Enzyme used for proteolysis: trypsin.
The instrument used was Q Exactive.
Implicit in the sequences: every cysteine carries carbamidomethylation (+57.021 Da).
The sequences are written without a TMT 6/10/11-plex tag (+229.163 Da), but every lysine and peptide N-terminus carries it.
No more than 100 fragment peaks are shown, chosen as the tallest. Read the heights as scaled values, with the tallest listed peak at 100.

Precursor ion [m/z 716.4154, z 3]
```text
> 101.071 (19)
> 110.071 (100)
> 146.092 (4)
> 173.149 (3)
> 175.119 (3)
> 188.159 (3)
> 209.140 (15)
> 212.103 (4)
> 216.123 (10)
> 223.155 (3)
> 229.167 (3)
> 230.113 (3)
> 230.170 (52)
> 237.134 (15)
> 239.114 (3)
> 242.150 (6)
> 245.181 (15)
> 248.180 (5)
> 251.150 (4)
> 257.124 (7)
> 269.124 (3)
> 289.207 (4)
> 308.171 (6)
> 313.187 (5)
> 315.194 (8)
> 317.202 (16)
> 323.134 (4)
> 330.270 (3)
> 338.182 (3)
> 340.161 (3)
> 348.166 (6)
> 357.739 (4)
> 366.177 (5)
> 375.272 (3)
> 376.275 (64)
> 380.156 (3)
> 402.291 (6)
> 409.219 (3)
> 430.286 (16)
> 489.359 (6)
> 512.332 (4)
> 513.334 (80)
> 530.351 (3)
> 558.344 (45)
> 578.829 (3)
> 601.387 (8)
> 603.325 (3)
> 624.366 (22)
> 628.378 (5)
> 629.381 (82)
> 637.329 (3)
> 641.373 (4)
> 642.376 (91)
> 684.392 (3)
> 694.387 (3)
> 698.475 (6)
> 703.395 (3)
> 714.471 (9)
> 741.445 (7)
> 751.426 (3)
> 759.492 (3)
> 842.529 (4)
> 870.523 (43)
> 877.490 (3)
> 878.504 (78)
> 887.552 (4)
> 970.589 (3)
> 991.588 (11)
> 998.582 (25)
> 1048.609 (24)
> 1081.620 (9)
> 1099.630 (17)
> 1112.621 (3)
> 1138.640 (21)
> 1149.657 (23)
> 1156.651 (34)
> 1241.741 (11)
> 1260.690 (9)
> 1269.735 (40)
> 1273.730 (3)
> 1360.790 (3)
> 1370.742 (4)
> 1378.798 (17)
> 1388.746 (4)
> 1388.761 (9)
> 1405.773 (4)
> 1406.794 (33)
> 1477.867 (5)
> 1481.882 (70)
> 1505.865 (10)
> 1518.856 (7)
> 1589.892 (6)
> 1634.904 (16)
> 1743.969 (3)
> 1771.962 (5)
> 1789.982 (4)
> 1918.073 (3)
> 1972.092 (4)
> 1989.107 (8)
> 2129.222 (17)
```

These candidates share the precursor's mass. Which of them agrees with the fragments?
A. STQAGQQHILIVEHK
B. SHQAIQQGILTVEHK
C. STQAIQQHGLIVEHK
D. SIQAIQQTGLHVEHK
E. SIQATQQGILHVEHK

Candidate D, SIQAIQQTGLHVEHK.

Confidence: confident
Fragment ions: {"376.275": "y1", "513.334": "y2", "642.376": "y3", "741.445": "y4", "878.504": "y5", "991.588": "y6", "1048.609": "y7", "1149.657": "y8", "1405.773": "y10", "703.395": "y10^2", "1518.856": "y11", "1589.892": "y12", "317.202": "b1", "430.286": "b2", "558.344": "b3", "629.381": "b4", "870.523": "b6", "998.582": "b7", "1099.630": "b8", "1156.651": "b9", "1269.735": "b10", "1406.794": "b11", "1505.865": "b12", "1634.904": "b13", "1771.962": "b14", "624.366": "y3-18", "1260.690": "y9-17", "1388.746": "y10-17", "694.387": "y10-18^2", "751.426": "y11-17^2", "1081.620": "b8-18", "1138.640": "b9-18", "289.207": "a1", "402.291": "a2", "530.351": "a3", "601.387": "a4", "842.529": "a6", "970.589": "a7", "1241.741": "a10", "1378.798": "a11", "1477.867": "a12", "1743.969": "a14", "209.140": "internal HV-28", "212.103": "internal QT-18", "223.155": "internal LH-28", "230.113": "internal QT", "237.134": "internal HV", "242.150": "internal IQ", "251.150": "internal LH", "257.124": "internal QQ", "308.171": "internal GLH", "313.187": "internal IQA", "348.166": "internal HVE-18", "366.177": "internal HVE", "409.219": "internal TGLH", "101.071": "immonium Q", "110.071": "immonium H", "230.170": "cleaved tag"}